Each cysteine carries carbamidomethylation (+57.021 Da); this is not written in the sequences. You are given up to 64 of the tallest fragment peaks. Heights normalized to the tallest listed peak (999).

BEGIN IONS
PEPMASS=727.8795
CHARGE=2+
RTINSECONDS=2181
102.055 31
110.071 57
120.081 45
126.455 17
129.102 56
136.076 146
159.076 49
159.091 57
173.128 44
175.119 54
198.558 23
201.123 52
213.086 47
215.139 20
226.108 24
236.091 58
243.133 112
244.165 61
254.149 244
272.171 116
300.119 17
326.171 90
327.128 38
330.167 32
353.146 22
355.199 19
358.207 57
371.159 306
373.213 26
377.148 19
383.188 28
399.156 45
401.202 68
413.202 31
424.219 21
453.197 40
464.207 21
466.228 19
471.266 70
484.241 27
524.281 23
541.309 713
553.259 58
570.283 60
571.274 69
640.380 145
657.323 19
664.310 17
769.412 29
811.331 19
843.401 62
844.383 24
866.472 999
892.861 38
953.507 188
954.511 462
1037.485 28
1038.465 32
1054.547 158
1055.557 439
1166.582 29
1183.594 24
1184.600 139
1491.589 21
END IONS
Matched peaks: 866.47 (y8), 541.31 (y5), 254.15 (b3-H2O), 953.51 (y9), 1054.55 (y10), 640.38 (y6), 272.17 (y2), 243.13 (internal LE), 326.17 (internal PEV), 571.27 (b6-H2O), 401.20 (b4), 244.17 (a3), 175.12 (y1), 201.12 (internal SL), 159.08 (b2), 173.13 (internal SL-CO), 330.17 (internal SLE), 102.06 (imm(E)), 413.20 (internal SPEV), 1166.58 (y11-NH3), 769.41 (y7), 383.19 (b4-H2O), 484.24 (b5-H2O), 373.21 (y3), 1183.59 (b12), 524.28 (y5-NH3), 215.14 (internal LE-CO)
Putative IDs:
1. ASLETSPEVPATPR - very high
PTMs: none; Formula: C62H103N17O23; Monoisotopic mass: 1453.7413 Da; Share of listed intensity explained: 57%; Bonds covered: 10 of 13; Protein match: Ysc84 actin-binding domain-containing protein (SMACR_09329, A0A8S8ZF50); Position in protein: 671-684; Taxon: Sordaria macrospora; Neutral mass: 1453.744 Da

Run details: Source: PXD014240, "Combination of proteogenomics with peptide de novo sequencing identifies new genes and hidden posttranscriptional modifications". Source species: Sordaria macrospora. Peptides were produced with trypsin as the protease.